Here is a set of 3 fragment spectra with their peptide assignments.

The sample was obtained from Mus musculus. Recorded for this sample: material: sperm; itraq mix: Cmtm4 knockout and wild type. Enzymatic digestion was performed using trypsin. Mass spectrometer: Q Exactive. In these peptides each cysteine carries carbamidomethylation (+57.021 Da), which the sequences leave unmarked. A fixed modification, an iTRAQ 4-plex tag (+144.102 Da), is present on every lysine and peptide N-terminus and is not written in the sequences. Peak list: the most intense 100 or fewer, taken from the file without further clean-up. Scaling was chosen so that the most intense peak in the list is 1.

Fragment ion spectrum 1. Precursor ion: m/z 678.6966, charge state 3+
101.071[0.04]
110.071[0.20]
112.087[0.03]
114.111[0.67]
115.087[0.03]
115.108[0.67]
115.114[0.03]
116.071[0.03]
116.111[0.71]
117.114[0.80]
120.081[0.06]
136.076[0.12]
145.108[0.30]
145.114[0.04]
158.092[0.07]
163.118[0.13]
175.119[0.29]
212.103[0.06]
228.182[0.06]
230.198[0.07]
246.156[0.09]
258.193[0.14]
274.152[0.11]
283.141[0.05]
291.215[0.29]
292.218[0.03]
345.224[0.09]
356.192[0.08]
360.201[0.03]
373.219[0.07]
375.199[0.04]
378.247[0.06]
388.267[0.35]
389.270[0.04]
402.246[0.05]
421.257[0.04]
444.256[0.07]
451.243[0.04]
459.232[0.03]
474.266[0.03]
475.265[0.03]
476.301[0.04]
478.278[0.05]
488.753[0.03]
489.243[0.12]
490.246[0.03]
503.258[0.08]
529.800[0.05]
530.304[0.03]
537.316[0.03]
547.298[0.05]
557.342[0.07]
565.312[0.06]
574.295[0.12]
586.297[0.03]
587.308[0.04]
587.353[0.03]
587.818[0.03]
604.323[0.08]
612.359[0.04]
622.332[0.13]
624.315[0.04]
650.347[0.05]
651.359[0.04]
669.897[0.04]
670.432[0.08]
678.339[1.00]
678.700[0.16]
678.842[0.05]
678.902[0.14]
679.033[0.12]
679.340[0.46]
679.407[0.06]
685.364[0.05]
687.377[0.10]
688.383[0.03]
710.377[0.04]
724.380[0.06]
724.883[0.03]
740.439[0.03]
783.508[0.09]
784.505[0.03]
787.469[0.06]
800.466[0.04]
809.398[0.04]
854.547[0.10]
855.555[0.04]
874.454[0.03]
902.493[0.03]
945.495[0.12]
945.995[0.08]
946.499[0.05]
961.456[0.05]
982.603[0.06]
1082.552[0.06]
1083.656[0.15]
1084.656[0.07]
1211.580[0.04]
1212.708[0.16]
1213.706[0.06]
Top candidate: KWEEDRDTVIEGLR
P(correct): 99%
Alternative assignments: none
Peak assignments:
175.119 y1
345.224 y3
474.266 y4
587.353 y5
787.469 y7
902.493 y8
529.800 y9++
587.308 y10++
809.398 y13++
488.753 b5++
624.315 b7++
724.380 b9++
158.092 y1-NH3
678.700 precursor+++
112.087 imm. R-NH3
145.108 intact tag
114.111 reporter ion
115.108 reporter ion
115.114 reporter ion
116.111 reporter ion
117.114 reporter ion
530.304 y9++ 13C
679.033 precursor+++ 13C
724.883 b9++ 13C

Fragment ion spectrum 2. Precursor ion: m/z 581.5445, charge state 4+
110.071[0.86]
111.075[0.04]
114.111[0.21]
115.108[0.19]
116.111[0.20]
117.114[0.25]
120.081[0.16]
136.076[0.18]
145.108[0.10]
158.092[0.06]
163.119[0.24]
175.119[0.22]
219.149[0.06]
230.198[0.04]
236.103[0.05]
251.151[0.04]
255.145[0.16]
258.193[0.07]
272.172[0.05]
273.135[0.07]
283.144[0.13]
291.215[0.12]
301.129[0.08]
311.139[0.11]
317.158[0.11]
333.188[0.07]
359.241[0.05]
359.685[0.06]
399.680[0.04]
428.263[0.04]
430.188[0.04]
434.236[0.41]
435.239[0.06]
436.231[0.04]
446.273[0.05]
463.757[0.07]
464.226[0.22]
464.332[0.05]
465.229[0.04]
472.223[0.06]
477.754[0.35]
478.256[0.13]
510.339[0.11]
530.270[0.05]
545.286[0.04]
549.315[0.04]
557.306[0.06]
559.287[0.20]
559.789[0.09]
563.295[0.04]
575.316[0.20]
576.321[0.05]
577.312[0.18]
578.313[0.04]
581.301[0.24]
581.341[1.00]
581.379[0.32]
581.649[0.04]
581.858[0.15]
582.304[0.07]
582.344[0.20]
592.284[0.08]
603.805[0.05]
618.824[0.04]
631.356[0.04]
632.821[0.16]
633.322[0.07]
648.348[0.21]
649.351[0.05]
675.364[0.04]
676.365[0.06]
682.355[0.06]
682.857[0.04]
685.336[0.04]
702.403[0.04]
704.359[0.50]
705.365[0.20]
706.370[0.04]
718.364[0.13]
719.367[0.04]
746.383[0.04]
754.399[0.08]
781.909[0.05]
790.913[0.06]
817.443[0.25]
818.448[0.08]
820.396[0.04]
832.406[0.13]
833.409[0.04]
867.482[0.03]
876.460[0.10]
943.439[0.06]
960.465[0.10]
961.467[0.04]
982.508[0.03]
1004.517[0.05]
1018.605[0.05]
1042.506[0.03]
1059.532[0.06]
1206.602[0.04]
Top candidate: ITSEELHYFVQNHFTSAR
P(correct): 99%
Alternative assignments: none
Peak assignments:
175.119 y1
333.188 y3
434.236 y4
718.364 y6
359.685 y6++
832.406 y7
960.465 y8
1059.532 y9
530.270 y9++
1206.602 y10
603.805 y10++
685.336 y11++
258.193 b1
359.241 b2
446.273 b3
575.316 b4
704.359 b5
817.443 b6
477.754 b7++
559.287 b8++
632.821 b9++
682.355 b10++
746.383 b11++
158.092 y1-NH3
563.295 y5-H2O
943.439 y8-NH3
472.223 y8-NH3++
1042.506 y9-NH3
428.263 b3-H2O
557.306 b4-H2O
230.198 a1
676.365 a5
251.151 int LH
273.135 int HY-CO
283.144 int YF-CO
301.129 int HY
311.139 int YF
110.071 imm. H
120.081 imm. F
136.076 imm. Y
145.108 intact tag
114.111 reporter ion
115.108 reporter ion
116.111 reporter ion
117.114 reporter ion
111.075 imm. H 13C
435.239 y4 13C
478.256 b7++ 13C
559.789 b8++ 13C
576.321 b4 13C
633.322 b9++ 13C
682.857 b10++ 13C
705.365 b5 13C
706.370 b5 13C2
719.367 y6 13C
818.448 b6 13C
833.409 y7 13C
961.467 y8 13C

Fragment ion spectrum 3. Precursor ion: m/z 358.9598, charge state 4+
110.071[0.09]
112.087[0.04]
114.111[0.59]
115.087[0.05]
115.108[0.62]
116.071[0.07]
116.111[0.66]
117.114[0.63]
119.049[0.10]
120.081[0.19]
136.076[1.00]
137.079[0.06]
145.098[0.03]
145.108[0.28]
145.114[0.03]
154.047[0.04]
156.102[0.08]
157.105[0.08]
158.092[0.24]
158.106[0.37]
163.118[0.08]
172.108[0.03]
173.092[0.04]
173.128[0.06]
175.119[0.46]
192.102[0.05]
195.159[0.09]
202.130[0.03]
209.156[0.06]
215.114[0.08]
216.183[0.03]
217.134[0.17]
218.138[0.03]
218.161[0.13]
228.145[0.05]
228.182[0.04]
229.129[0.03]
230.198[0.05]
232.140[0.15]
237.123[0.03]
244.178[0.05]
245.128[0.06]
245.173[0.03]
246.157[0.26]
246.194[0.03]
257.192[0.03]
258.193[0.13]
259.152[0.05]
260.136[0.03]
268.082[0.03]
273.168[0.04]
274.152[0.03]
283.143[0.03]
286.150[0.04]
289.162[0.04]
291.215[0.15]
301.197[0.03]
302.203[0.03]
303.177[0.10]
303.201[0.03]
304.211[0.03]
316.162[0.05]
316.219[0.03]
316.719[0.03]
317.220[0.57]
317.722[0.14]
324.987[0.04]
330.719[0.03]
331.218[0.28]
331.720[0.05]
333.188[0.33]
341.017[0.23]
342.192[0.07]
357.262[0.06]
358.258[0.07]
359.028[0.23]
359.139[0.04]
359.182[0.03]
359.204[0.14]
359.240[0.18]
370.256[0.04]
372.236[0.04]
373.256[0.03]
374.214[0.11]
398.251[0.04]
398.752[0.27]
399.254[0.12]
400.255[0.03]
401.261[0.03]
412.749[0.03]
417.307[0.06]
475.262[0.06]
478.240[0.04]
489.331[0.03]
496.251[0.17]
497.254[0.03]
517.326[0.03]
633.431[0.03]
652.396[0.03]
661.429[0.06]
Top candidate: KPFYLYTGR
P(correct): 99%
Alternative assignments: none
Peak assignments:
175.119 y1
232.140 y2
333.188 y3
496.251 y4
417.307 b1
209.156 b1++
661.429 b3
331.218 b3++
412.749 b4++
158.092 y1-NH3
215.114 y2-NH3
316.162 y3-NH3
478.240 y4-H2O
633.431 a3
112.087 imm. R-NH3
120.081 imm. F
136.076 imm. Y
145.108 intact tag
114.111 reporter ion
115.108 reporter ion
116.111 reporter ion
117.114 reporter ion
137.079 imm. Y 13C
331.720 b3++ 13C
497.254 y4 13C